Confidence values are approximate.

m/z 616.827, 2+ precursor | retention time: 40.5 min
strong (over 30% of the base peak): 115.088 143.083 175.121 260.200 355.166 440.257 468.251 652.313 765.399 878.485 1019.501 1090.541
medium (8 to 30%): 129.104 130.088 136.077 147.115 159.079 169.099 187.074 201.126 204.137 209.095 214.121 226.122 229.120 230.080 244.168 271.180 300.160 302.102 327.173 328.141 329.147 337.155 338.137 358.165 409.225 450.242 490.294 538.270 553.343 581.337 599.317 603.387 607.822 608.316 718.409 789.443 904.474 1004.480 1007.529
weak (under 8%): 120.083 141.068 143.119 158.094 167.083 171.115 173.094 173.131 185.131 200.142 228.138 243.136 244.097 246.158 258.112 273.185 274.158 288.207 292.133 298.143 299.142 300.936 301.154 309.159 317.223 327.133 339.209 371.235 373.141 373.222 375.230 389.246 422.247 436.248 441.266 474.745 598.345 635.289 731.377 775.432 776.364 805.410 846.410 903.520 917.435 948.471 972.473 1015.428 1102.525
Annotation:
175.121 → y1
246.158 → y2
409.225 → y3
538.270 → y4
652.313 → y5
765.399 → y6
878.485 → y7
1007.529 → y8
226.122 → b2
355.166 → b3
468.251 → b4
581.337 → b5
158.094 → y1-NH3
635.289 → y5-NH3
209.095 → b2-NH3
337.155 → b3-H2O
338.137 → b3-NH3
450.242 → b4-H2O
327.173 → a3
440.257 → a4
553.343 → a5
607.822 → precursor-H2O(2+)
608.316 → precursor-NH3(2+)
136.077 → imm Y
What it could be:
1) KN[Ammonia-loss]EIINEYAR, 0.75
2) other, 0.25

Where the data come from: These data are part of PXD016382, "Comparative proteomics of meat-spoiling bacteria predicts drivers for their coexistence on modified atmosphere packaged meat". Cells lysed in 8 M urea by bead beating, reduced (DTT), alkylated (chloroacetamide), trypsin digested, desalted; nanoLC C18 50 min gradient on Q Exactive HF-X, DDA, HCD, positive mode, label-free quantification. Cleaved with trypsin. Spectra were acquired by HCD fragmentation; the instrument was Q Exactive HF-X.